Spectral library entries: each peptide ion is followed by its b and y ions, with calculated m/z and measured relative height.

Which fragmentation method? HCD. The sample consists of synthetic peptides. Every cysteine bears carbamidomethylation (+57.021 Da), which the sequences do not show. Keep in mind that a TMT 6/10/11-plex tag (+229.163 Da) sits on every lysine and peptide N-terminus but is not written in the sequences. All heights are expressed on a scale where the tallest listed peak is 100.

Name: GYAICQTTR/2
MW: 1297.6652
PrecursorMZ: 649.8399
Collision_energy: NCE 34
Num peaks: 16
175.12 100 y1
276.17 21 y2
287.19 38 b1
377.21 12 y3
450.26 34 b2
505.27 10 y4
521.29 59 b3
634.38 92 b4
665.30 19 y5
778.39 14 y6
794.41 26 b5
849.42 22 y7
922.47 21 b6
1012.49 12 y8
1023.51 16 b7
1124.56 13 b8

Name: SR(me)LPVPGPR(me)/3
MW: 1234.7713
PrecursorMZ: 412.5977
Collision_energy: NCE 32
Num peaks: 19
172.11 5 y3++
189.13 11 y1
220.63 17 y4++
244.16 23 b2++
286.19 3 y2
300.71 5 b3++
317.20 3 b1
318.70 1 y6++
343.21 9 y3
349.23 4 b4++
398.77 13 b5++
440.26 100 y4
447.29 2 b6++
475.80 23 b7++
524.33 1 b8++
539.33 10 y5
636.38 18 y6
749.47 3 y7
796.52 3 b5

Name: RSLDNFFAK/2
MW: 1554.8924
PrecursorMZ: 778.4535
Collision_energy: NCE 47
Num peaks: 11
351.21 15 b4++
376.28 75 y1
386.27 52 b1
447.31 37 y2
473.30 17 b2
586.39 20 b3
594.38 22 y3
701.41 100 b4
741.45 10 y4
815.46 17 b5
855.49 12 y5

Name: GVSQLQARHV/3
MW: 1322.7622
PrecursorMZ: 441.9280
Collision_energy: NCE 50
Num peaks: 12
118.09 3 y1
255.15 31 y2
287.19 100 b1
386.26 75 b2
411.25 3 y3
473.29 41 b3
482.28 10 y4
601.35 14 b4
610.34 7 y5
714.43 1 b5
723.43 2 y6
842.49 1 b6

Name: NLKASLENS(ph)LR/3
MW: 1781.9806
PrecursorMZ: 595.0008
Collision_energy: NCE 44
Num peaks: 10
175.12 100 y1
288.20 36 y2
344.21 42 b1
407.78 25 b3++
443.30 26 b4++
457.30 17 b2
486.82 45 b5++
543.36 22 b6++
607.88 31 b7++
664.90 17 b8++

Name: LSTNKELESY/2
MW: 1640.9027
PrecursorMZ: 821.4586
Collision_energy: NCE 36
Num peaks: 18
182.08 7 y1
269.11 7 y2
343.25 60 b1
430.29 27 b2
501.82 19 b5++
531.33 13 b3
566.34 100 b6++
622.88 46 b7++
645.38 15 b4
687.41 78 b8++
730.92 26 b9++
997.54 8 y6
1002.63 1 b5
1111.58 8 y7
1131.68 4 b6
1212.63 8 y8
1244.76 2 b7
1299.66 25 y9

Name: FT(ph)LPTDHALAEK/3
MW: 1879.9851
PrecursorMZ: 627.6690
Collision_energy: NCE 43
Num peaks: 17
376.28 71 y1
377.24 30 b1
449.27 4 y6++
505.32 53 y2
557.31 2 y8++
558.25 9 b2
561.27 10 b7++
576.36 100 y3
596.78 1 b8++
605.84 2 y9++
653.33 1 b9++
671.34 8 b3
689.44 73 y4
760.48 39 y5
897.54 3 y6
984.46 18 b6
1210.66 1 y9

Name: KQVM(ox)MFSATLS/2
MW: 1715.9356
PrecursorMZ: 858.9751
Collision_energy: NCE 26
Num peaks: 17
219.13 4 y2
320.18 2 y3
546.82 8 b5++
587.43 3 b1
620.35 22 b6++
663.87 32 b7++
699.39 52 b8++
715.49 3 b2
749.91 100 b9++
806.45 40 b10++
814.56 4 b3
961.59 2 b4
1092.63 2 b5
1239.70 3 b6
1326.73 2 b7
1397.77 1 b8
1498.82 1 b9

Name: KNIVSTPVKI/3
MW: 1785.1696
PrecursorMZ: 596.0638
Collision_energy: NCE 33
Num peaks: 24
294.22 8 b1++
294.72 2 y3++
343.24 27 y4++
351.24 21 b2++
407.78 88 b3++
457.32 100 b4++
489.36 22 y2
500.83 62 b5++
543.36 6 y8++
551.36 86 b6++
587.43 4 b1
588.43 11 y3
649.42 10 b8++
685.48 89 y4
701.47 2 b2
786.53 11 y5
873.56 39 y6
913.62 4 b4
972.63 16 y7
1000.66 3 b5
1085.71 2 y8
1101.70 6 b6
1199.76 2 y9
1297.82 1 b8

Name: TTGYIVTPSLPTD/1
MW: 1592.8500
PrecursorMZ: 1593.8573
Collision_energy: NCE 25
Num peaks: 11
332.15 5 y3
432.27 2 b2
629.31 9 y6
652.35 8 b4
730.36 4 y7
765.43 25 b5
864.50 47 b6
965.55 100 b7
1149.64 10 b9
1262.72 54 b10
1460.82 4 b12

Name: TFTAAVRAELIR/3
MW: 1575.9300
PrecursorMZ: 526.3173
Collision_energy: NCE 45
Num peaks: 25
175.12 100 y1
288.20 8 y2
331.22 23 b1
379.24 2 y6++
401.29 21 y3
428.77 2 y7++
464.29 2 y8++
478.29 26 b2
488.79 9 b7++
499.81 3 y9++
524.31 5 b8++
530.33 10 y4
550.33 3 y10++
579.33 37 b3
588.83 41 b9++
601.37 31 y5
623.87 6 y11++
645.37 5 b10++
650.37 45 b4
701.92 2 b11++
721.41 32 b5
820.48 7 b6
927.57 1 y8
1176.66 2 b9
1246.73 1 y11